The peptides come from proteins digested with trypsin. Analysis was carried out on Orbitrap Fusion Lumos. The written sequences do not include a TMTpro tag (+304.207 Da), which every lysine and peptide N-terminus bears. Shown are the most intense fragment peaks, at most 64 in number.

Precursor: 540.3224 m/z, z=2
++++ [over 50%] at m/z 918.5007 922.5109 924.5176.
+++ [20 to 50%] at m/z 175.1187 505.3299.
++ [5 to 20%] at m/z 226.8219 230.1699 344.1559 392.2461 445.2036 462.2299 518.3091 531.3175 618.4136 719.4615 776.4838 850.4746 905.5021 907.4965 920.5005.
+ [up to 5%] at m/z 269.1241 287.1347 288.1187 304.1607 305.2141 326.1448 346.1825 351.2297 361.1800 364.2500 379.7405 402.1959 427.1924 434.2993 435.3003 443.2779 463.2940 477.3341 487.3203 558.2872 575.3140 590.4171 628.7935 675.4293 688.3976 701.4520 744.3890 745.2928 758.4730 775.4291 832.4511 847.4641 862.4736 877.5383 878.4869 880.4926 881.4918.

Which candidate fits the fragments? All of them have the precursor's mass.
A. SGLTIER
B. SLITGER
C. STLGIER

Option B. Looking at matched b and y ions, we get 5 for A, 11 for B and 5 for C.

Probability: 0.99
Peak assignments: y1+ at 175.1187, y2+ at 304.1607, y3+ at 361.1800, y4+ at 462.2299, y5+ at 575.3140, y6+ at 688.3976, b1+ at 392.2461, b2+ at 505.3299, b3+ at 618.4136, b4+ at 719.4615, b5+ at 776.4838, y2-NH3+ at 287.1347, y3-NH3+ at 344.1559, y4-NH3+ at 445.2036, y5-NH3+ at 558.2872, b2-H2O+ at 487.3203, b4-H2O+ at 701.4520, b5-H2O+ at 758.4730, a1+ at 364.2500, a2+ at 477.3341, a3+ at 590.4171, parent-H2O++ at 531.3175, int TGE at 288.1187, whole tag at 305.2141